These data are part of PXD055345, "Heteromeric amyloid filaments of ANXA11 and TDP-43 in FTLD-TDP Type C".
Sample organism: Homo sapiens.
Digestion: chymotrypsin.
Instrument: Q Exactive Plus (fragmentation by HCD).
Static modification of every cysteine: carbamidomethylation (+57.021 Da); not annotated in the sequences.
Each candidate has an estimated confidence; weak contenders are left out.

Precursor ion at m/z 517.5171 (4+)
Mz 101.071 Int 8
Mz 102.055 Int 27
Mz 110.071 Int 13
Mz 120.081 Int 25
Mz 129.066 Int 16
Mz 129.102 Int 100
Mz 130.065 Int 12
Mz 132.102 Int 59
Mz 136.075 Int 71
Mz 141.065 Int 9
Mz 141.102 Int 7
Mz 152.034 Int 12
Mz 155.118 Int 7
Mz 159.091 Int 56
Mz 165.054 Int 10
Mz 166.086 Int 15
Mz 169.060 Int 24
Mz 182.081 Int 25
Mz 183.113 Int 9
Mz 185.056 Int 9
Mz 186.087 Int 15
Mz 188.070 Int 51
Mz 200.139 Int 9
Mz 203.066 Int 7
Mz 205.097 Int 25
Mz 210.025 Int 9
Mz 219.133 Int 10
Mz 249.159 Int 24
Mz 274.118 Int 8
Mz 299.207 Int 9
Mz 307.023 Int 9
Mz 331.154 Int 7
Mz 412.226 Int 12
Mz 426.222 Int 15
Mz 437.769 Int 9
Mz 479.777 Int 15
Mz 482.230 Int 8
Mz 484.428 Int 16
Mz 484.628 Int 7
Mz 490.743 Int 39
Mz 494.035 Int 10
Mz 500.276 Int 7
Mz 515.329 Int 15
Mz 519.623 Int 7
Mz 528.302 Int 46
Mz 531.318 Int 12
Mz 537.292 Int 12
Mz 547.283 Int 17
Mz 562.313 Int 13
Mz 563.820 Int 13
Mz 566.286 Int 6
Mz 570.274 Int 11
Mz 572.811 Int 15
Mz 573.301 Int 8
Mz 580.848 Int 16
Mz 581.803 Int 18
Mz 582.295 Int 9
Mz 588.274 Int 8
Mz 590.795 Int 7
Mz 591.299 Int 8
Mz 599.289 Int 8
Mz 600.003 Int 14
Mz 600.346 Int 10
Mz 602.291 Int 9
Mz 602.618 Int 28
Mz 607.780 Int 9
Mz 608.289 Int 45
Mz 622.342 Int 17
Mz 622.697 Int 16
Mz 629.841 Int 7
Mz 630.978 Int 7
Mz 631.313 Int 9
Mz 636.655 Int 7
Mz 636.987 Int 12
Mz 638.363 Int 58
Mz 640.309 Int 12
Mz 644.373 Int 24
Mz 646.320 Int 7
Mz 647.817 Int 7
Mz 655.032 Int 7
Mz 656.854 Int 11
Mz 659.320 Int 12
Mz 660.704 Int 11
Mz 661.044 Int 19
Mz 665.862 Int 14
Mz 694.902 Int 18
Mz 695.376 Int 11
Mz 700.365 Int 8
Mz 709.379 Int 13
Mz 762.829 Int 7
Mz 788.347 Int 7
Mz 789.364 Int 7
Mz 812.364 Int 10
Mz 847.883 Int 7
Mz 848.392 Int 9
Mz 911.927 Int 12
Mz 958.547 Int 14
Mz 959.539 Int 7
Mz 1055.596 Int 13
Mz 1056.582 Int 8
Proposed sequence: KAVTEQGHELSNEERNLL, 99%
Mods: none; Precursor error: +0.0 ppm; Matched intensity: 22%; Measured neutral mass: 2066.039 Da; Specificity: one end was not made by the enzyme
Marked peaks: imm. Q = 101.071 | imm. E = 102.055 | imm. H = 110.071 | y1 = 132.102 | b3-H2O^2 = 141.102 | b2-NH3 = 183.113 | b2 = 200.139 | b3 = 299.207 | b8^2 = 426.222 | b9-NH3^2 = 482.230 | b9^2 = 490.743 | y4 = 515.329 | b10^2 = 547.283 | b15^3 = 570.274 | b11^2 = 590.795 | b11^2 iso1 = 591.299 | b16^3 = 608.289 | y5 = 644.373 | b12^2 = 647.817 | b16^2 = 911.927